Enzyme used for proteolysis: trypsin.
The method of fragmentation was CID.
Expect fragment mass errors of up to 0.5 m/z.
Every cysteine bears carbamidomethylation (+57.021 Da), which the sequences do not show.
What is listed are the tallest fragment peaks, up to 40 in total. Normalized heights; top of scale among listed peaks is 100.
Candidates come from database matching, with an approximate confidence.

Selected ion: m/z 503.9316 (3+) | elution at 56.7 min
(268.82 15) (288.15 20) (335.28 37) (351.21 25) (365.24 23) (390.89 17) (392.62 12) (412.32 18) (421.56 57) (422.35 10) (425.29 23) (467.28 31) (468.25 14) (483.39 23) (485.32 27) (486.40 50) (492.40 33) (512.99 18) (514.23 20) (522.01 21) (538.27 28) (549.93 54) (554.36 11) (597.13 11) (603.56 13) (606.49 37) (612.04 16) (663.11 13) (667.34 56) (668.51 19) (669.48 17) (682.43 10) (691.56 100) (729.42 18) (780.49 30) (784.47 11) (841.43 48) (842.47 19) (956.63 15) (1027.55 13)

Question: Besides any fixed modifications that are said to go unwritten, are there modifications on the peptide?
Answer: No modification to report.

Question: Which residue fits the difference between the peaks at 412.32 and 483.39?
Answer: Observed difference: 71.07. Matching residue: alanine (A). Residue mass: 71.04.

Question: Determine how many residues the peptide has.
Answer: A total of 13 residues.

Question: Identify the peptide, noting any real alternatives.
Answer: KGIIAWGDDEHLR 0.99

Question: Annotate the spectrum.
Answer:
y2: 288.15
b6²⁺: 335.28
y6²⁺: 392.62
b4: 412.32
b8²⁺ or y7²⁺: 421.56
y3: 425.29
b5: 483.39
y8²⁺: 514.23
y9²⁺: 549.93
y4: 554.36
y10²⁺: 606.49
b11²⁺: 612.04
y11²⁺: 663.11
y12-H2O²⁺: 682.43
y12²⁺: 691.56
y6: 784.47
y7 or b8: 841.43
b9: 956.63
y8: 1027.55

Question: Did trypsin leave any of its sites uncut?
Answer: Cleavage did not occur after K1; the total is 1.